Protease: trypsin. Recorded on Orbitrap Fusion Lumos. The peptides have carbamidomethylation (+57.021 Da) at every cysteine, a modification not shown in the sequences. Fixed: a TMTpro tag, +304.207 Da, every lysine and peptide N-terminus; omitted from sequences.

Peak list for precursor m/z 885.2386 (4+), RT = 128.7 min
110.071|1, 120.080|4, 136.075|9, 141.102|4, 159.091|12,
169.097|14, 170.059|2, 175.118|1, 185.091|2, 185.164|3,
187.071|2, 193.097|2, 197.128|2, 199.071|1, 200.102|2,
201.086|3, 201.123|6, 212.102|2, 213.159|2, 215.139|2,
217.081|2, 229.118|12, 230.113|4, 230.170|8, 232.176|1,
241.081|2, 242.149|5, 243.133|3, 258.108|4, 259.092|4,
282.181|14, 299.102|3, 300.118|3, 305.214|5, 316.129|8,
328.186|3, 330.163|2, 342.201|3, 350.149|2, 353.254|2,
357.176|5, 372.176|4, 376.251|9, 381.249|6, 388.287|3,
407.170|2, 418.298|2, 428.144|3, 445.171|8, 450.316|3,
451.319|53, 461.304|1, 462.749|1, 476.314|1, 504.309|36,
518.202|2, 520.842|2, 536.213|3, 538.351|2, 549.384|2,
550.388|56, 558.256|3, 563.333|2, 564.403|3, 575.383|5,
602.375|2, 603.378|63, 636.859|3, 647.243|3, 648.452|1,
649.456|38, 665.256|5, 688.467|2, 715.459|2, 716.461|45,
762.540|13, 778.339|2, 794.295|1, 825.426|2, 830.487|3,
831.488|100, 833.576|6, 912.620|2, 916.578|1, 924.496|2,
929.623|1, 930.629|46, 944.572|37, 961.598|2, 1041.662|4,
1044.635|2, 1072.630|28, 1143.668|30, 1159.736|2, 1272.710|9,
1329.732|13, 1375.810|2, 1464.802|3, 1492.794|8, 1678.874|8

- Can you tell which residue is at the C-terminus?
  Lysine [K].

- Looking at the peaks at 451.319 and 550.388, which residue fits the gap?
  The gap equals 99.069 and corresponds to valine (V), which has a residue mass of 99.068.

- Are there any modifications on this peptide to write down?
  Nope.

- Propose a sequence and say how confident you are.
  AQVIDLQAEGYWEELLDTTQPAIVVK (confident, 99%)

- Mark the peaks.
  451.319 y1; 550.388 y2; 649.456 y3; 762.540 y4; 833.576 y5; 930.629 y6; 1159.736 y8; 1375.810 y10; 376.251 b1; 504.309 b2; 603.378 b3; 716.461 b4; 831.488 b5; 944.572 b6; 1072.630 b7; 1143.668 b8; 1272.710 b9; 1329.732 b10; 1492.794 b11; 1678.874 b12; 1041.662 y7-NH3; 476.314 a2; 575.383 a3; 688.467 a4; 916.578 a6; 1044.635 a7; 1464.802 a11; 141.102 PA-CO internal; 169.097 PA internal; 185.164 VI-CO internal; 187.071 EG internal; 199.071 DT-H2O internal; 200.102 QA internal; 201.086 AE internal; 201.123 ID-CO internal; 212.102 TQ-H2O internal; 213.159 VI internal; 215.139 EL-CO internal; 217.081 DT internal; 229.118 ID internal; 230.113 TQ internal; 241.081 EE-H2O internal; 242.149 LQ internal; 243.133 EL internal; 258.108 AEG internal; 259.092 EE internal; 282.181 PAI internal; 316.129 WE internal; 328.186 VID internal; 330.163 LDT internal; 342.201 IDL internal; 350.149 YW internal; 357.176 DLQ internal; 372.176 EEL internal; 381.249 PAIV internal; 407.170 GYW internal; 445.171 WEE internal; 536.213 EGYW internal; 558.256 WEEL internal; 136.075 immonium Y; 159.091 immonium W; 305.214 tag ion

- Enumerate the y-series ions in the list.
  y1, y2, y3, y4, y5, y6, y8 and y10.